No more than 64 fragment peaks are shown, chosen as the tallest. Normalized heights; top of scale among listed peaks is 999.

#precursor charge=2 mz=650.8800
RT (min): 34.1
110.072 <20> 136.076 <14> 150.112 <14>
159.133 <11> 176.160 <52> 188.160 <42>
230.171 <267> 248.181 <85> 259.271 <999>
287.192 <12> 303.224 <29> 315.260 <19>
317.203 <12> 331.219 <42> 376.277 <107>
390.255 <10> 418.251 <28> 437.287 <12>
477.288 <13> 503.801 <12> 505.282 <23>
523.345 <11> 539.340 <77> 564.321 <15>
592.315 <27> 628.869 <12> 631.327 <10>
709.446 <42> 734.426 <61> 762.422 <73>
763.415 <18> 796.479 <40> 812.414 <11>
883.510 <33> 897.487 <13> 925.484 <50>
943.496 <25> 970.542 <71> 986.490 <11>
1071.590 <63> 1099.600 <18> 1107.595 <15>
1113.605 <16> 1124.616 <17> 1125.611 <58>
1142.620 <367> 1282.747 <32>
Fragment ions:
y1	376.277
y2	539.340
y4	709.446
y5	796.479
y6	883.510
y7	970.542
b1	331.219
b2	418.251
b3	505.282
b4	592.315
b6	762.422
b7	925.484
b5-H2O	631.327
a1	303.224
a2	390.255
a3	477.288
a4	564.321
a6	734.426
a7	897.487
Y immonium	136.076
cleaved tag	230.171
Top candidate: (tmt)-TSSSGLYK(tmt) [0.99]
PTMs: a TMT 6/10/11-plex tag on the N-terminus and a TMT 6/10/11-plex tag on K8; Calculated monoisotopic mass: 1299.7440 Da; Share of listed intensity explained: 35%; Bonds covered: 6 of 7; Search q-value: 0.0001; Source protein: Sporulation-specific N-acetylmuramoyl-L-alanine amidase (cwlC, Q06320); Location: 180-187; Species: Bacillus subtilis; Order taken from the database: G5-L6

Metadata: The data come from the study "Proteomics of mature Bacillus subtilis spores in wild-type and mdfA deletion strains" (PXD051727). Derived from Bacillus subtilis PY79. Experimental condition: strain: PY79; material: mature spores; extract: high pH reversed-phase peptide fraction; fraction: 5. Protease: trypsin. These spectra were measured on Orbitrap Fusion.